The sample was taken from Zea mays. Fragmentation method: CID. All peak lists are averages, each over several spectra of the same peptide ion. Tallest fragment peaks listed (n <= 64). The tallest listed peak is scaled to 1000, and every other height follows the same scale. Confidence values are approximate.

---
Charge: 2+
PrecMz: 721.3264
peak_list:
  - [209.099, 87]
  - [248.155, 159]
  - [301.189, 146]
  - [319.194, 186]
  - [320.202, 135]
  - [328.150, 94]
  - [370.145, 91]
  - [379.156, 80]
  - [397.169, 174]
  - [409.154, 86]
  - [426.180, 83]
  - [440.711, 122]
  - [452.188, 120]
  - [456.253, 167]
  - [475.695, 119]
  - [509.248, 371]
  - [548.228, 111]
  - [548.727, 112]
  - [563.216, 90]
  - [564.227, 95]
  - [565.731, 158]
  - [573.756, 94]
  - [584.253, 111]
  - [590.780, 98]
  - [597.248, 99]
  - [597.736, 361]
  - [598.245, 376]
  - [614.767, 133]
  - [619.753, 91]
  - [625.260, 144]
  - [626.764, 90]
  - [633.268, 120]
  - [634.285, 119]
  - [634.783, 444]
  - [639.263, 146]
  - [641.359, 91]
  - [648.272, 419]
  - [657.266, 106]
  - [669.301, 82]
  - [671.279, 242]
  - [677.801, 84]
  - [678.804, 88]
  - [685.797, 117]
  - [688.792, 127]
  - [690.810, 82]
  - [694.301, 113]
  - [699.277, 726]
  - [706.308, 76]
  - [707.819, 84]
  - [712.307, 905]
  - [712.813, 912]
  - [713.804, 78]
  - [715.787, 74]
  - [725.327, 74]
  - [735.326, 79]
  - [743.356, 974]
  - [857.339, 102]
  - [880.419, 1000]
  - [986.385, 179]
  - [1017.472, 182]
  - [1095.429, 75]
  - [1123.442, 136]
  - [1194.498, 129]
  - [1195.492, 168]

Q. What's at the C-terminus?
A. Lysine (K)

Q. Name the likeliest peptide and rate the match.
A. SSSYHHGTEHATK [confident]

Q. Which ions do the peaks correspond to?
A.
ion	m/z
y8	880.419
y7	743.356
precursor-NH3(2+)	712.813
precursor-H2O(2+)	712.307
b6	699.277
b12(2+)	648.272
b11(2+) M+1	598.245
y9(2+)	509.248
b11(2+)	597.736
a6	671.279
y3	319.194
y9	1017.472
b9	986.385
b11 M+1	1195.492
y4	456.253
y2	248.155
y3-H2O	301.189
b12-H2O(2+)	639.263
b10	1123.442
b11	1194.498
y8(2+)	440.711
y11(2+)	634.285
b8	857.339
y10(2+)	590.780
int HA	209.099
y12(2+)	677.801
y6-NH3	669.301

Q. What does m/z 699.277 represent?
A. The peak at m/z 699.277 is the ion b6, which here means the first 6 residues (SSSYHH), charge 1+.

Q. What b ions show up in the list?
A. b6, b8, b9, b10, b11 and b12.

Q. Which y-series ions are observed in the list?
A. y2, y3, y4, y7, y8, y9, y10, y11 and y12.

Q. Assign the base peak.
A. You are looking at y8 at m/z 880.419, which corresponds to the last 8 residues (HGTEHATK), charge 1+.